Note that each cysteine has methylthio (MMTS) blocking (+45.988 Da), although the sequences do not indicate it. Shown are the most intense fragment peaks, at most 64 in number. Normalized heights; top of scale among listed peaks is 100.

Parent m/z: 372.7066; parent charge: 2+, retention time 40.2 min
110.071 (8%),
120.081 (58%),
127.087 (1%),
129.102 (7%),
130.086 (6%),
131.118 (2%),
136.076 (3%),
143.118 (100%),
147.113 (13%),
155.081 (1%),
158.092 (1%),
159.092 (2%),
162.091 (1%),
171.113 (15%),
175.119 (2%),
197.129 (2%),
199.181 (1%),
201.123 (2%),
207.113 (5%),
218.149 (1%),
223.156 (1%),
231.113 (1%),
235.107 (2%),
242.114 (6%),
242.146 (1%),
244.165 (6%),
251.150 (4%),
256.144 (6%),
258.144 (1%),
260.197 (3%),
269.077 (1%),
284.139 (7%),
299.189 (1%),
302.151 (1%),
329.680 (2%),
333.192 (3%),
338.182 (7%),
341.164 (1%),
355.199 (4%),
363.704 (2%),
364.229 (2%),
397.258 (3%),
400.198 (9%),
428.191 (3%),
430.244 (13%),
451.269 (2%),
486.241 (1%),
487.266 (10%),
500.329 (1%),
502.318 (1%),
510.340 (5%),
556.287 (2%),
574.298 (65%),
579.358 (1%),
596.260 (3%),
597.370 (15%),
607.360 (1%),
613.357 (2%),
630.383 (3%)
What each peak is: [(147.113, "y1"), (333.192, "y2"), (430.244, "y3"), (487.266, "y4"), (574.298, "y5"), (171.113, "b2"), (258.144, "b3"), (129.102, "y1-18"), (130.086, "y1-17"), (556.287, "y5-18"), (143.118, "a2"), (363.704, "p-18^2"), (127.087, "internal GP-28"), (155.081, "internal GP"), (201.123, "internal IS"), (242.114, "internal SGP"), (256.144, "internal PW-28"), (284.139, "internal PW"), (355.199, "internal ISGP"), (428.191, "internal SGPW"), (159.092, "immonium W")]
Call: GISGPWK
Assignment confidence: 98%
Close rivals: none
Modified residues: none | Molecular formula: C35H53N9O9 | Theoretical neutral mass: 743.3966 Da | Mass error: +2.7 ppm | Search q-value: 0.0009 | Source protein: Aldehyde oxidase 1 (Aox1, Q9Z0U5) | Residues: 1290-1296 | Measured neutral mass: 743.399 Da

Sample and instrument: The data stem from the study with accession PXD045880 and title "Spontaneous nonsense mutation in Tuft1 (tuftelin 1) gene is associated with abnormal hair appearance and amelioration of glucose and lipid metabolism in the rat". Origin (species): Rattus norvegicus. Sample details: strain: BXH6 recombinant inbred; material: liver; genotype: Tuft1 nonsense mutant. The sample was digested using trypsin. MS2 spectra: HCD, acquired on Orbitrap Exploris 480.